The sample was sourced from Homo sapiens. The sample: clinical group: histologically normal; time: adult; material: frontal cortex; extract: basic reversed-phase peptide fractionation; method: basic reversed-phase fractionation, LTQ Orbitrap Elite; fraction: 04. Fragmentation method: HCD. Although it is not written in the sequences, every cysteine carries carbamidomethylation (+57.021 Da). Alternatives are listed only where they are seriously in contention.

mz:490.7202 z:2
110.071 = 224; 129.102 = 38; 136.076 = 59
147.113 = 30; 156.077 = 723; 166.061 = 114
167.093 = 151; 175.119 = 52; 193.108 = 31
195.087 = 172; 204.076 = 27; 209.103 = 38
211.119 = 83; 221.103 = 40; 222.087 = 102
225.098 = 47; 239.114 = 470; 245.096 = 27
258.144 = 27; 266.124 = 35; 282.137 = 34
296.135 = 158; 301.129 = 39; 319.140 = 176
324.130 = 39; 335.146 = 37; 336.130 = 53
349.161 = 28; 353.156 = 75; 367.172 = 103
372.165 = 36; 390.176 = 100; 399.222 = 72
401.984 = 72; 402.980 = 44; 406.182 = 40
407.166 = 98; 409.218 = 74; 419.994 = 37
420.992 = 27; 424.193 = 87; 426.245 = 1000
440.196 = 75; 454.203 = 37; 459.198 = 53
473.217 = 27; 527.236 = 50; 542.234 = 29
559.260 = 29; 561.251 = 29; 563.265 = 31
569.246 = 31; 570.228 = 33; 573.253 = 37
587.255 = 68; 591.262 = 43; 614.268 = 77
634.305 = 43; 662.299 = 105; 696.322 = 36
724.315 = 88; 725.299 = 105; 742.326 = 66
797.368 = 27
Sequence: THQSHAYH (prob. 99%)
Mods: none
Molecular formula: C42H57N15O13
Calculated monoisotopic mass: 979.4260 Da
Mass error: -0.2 ppm
Share of listed intensity explained: 56%
Backbone bonds with an ion: 7 of 7
Source protein: Cytochrome c oxidase subunit 3 (MT-CO3, P00414)
Neutral mass: 979.426 Da
Order taken from the database: none
Peak identities:
156.077 → y1
239.114 → b2
110.071 → imm. H
319.140 → y2
296.135 → b5 2+
725.299 → y6-NH3
662.299 → b6
367.172 → b3
390.176 → y3
724.315 → y6-H2O
424.193 → internal-QSHA
211.119 → a2
614.268 → y5
353.156 → internal-HQS
440.196 → y7 2+
742.326 → y6
136.076 → imm. Y
459.198 → internal-SHAY
527.236 → y4
225.098 → internal-SH
591.262 → b5
634.305 → a6
221.103 → b2-H2O
301.129 → y2-H2O
209.103 → internal-HA
335.146 → internal-HQS-H2O
573.253 → b5-H2O
454.203 → b4
372.165 → y3-H2O
266.124 → internal-HQ
563.265 → a5
349.161 → b3-H2O